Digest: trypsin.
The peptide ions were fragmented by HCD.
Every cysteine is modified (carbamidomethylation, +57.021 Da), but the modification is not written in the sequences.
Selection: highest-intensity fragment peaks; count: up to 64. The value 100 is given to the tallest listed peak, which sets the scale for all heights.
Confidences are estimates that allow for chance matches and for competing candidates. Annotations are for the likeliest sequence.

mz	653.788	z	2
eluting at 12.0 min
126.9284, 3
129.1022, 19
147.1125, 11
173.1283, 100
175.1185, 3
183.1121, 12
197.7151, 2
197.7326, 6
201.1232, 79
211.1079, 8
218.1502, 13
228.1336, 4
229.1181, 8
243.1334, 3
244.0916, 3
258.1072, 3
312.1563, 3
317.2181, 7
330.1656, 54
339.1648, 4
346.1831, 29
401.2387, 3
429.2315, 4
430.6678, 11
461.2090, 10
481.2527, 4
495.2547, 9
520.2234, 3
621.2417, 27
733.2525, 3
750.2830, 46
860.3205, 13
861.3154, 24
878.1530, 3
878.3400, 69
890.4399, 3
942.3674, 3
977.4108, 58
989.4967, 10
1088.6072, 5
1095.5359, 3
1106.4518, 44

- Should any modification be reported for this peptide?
  Modifications to report: none.

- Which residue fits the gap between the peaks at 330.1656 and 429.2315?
  A gap of 99.0659 fits valine (V), residue mass 99.0684.

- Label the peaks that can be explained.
  - 173.1283: a2
- 175.1185: y1
- 183.1121: b2-H2O
- 201.1232: b2
- 211.1079: EV-H2O internal
- 228.1336: VQ internal
- 229.1181: EV internal
- 243.1334: LE internal
- 258.1072: QE internal
- 312.1563: b3-H2O
- 330.1656: b3
- 346.1831: y3
- 401.2387: a4
- 429.2315: b4
- 430.6678: y7-H2O²⁺
- 461.2090: y4
- 621.2417: y5
- 733.2525: y6-NH3
- 750.2830: y6
- 861.3154: y7-NH3
- 878.3400: y7
- 977.4108: y8
- 1106.4518: y9

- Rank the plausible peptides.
    SLEVQECDGNR (99%)

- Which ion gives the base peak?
  The signal at m/z 173.1283 corresponds to a2, namely the first 2 residues (SL), charge 1+, minus CO.